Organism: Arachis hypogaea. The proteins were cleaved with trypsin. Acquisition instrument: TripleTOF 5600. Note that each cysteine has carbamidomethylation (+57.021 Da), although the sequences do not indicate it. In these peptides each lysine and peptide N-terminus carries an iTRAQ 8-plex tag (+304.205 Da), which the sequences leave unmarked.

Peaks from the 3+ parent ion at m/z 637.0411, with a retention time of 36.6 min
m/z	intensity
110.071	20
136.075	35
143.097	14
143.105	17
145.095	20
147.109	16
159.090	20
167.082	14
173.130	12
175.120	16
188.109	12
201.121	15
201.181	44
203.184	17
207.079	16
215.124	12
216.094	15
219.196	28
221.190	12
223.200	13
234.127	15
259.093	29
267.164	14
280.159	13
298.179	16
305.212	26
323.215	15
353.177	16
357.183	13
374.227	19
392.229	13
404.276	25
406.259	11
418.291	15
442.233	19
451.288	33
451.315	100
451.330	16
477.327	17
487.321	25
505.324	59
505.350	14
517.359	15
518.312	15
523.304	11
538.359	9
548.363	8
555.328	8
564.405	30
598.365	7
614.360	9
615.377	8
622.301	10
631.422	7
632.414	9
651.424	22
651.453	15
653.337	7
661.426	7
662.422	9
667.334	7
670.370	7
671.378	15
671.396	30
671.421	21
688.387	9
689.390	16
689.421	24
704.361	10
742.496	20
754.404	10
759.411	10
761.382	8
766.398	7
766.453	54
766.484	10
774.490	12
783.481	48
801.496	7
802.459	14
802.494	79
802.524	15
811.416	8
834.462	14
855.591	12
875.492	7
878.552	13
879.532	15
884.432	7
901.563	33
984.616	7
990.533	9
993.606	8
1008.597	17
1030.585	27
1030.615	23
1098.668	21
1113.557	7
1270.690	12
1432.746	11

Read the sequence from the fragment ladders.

From precursor m/z 637.0411 and charge 3+, the neutral mass comes to 1908.101 Da.

y ions in order from the C-terminus, measured from water plus a proton (19.018):
y1 451.315: +432.297 = K(+304.21)
y2 564.405: +113.090 = L/I
y3 651.424: +87.019 = S
y4 766.453: +115.029 = D
y5 879.532: +113.079 = L/I
Intact peptide (MH+) less the final y ion: 1029.58 = unidentified residues

b series, N-terminal end first, starting from the mass of a proton (1.007):
b2 505.324: +504.317 = possibly L/I + S, or T + V, after taking off the terminal +304.21
b4 689.421: +184.097 = possibly P + S
b5 802.494: +113.073 = L/I
b6 901.563: +99.069 = V
b7 1030.615: +129.052 = E

Combined: <504.317><184.097>LVELDSLK. These steps give only the mass of each gap. L = Leu or Ile.

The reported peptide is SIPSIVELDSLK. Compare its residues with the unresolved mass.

504.317 Da is [+304.2054]-SI, whose residues add up to 504.321.
184.097 Da is PS, whose residues add up to 184.085.
The peptide's calculated mass is 1908.139 Da.

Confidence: near certain
Assigned peaks: 451.32 y1; 802.49 b5; 505.32 b2; 766.45 y4; 901.56 b6; 671.40 b4-H2O; 564.41 y2; 305.21 whole tag; 487.32 b2-H2O; 689.42 b4; 1030.62 b7; 651.42 y3; 1008.60 y6; 477.33 a2; 879.53 y5